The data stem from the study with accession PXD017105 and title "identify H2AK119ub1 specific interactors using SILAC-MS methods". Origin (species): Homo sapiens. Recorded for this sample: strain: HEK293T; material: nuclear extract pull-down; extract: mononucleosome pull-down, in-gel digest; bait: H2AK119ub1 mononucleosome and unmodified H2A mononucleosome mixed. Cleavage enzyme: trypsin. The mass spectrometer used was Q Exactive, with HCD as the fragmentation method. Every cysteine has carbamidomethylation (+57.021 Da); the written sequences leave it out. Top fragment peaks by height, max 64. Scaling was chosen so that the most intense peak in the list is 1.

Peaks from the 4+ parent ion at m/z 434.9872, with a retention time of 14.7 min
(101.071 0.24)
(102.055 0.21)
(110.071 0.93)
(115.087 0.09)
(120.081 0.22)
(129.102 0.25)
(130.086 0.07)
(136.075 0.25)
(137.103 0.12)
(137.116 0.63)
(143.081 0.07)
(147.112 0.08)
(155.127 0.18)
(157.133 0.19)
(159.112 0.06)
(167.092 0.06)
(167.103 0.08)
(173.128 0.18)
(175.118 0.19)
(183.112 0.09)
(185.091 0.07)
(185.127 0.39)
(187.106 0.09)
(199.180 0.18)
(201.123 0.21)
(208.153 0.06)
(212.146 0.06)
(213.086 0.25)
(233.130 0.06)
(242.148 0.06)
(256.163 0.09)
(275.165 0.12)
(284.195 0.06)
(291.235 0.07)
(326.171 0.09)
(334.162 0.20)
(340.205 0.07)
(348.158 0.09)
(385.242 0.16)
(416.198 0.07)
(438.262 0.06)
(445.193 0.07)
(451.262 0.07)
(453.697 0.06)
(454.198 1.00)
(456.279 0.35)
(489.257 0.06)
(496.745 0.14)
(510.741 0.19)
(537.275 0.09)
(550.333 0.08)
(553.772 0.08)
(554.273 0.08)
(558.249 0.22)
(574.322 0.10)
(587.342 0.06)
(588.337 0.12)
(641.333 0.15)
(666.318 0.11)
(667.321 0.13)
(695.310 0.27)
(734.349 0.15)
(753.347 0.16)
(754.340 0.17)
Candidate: FR[Label:13C(6)15N(4)]EDHPDLIQNAK[Label:13C(6)15N(2)]K[Label:13C(6)15N(2)] [likely, 70%]
Observed mass: 1735.920 Da
Fragment assignments: 454.198 (b7++), 110.071 (Imm-H), 137.116 (y1-H2O), 695.310 (b5), 101.071 (Imm-Q), 558.249 (b4), 120.081 (Imm-F), 102.055 (Imm-E), 510.741 (b8++), 173.128 (y3-NH3++), 155.127 (y1), 326.171 (int. PDL), 348.158 (b5++), 445.193 (b7-H2O++), 291.235 (y2), 587.342 (y5-NH3)